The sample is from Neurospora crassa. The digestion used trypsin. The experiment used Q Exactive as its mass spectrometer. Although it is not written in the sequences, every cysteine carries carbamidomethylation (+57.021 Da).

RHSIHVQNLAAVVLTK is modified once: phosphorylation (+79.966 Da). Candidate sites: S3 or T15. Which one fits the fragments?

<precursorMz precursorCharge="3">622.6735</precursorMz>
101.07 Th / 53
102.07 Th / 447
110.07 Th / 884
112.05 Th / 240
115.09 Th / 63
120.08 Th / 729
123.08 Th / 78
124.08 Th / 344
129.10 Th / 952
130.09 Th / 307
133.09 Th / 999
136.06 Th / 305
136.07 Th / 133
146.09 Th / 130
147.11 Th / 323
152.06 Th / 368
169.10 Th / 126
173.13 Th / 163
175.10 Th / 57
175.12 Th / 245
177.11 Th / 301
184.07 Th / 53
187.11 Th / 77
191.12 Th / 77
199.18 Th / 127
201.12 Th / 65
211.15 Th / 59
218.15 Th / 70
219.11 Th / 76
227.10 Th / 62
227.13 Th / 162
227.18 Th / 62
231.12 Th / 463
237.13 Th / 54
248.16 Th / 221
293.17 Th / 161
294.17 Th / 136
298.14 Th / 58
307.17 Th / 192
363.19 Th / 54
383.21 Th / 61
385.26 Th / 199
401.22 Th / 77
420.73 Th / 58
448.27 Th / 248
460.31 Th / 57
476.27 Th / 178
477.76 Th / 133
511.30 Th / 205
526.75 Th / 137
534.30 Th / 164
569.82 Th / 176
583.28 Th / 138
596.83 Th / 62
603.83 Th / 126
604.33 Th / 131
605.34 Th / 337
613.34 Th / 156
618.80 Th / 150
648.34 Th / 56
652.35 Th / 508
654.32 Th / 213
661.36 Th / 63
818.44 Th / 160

S3 bears the modification, and the peptide is RHS(+79.97)IHVQNLAAVVLTK. Placement on S3 fits y2 at 248.16, b10^2+ at 618.80 and b11^2+ at 654.32; placement on T15 does not.

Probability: 99%
Matched peaks:
- Imm-Q, 101.07
- Imm-H, 110.07
- y1-H2O, 129.10
- y1-NH3, 130.09
- y1, 147.11
- y2, 248.16
- b2, 294.17
- b5-H3PO4^2+, 307.17
- b3-H3PO4, 363.19
- b7-H3PO4^2+, 420.73
- y4, 460.31
- b4-H3PO4, 476.27
- b8-H3PO4^2+, 477.76
- b8^2+, 526.75
- b9-H3PO4^2+, 534.30
- b10-H3PO4^2+, 569.82
- b9^2+, 583.28
- b11-H3PO4^2+, 605.34
- b5-H3PO4, 613.34
- b10^2+, 618.80
- b11^2+, 654.32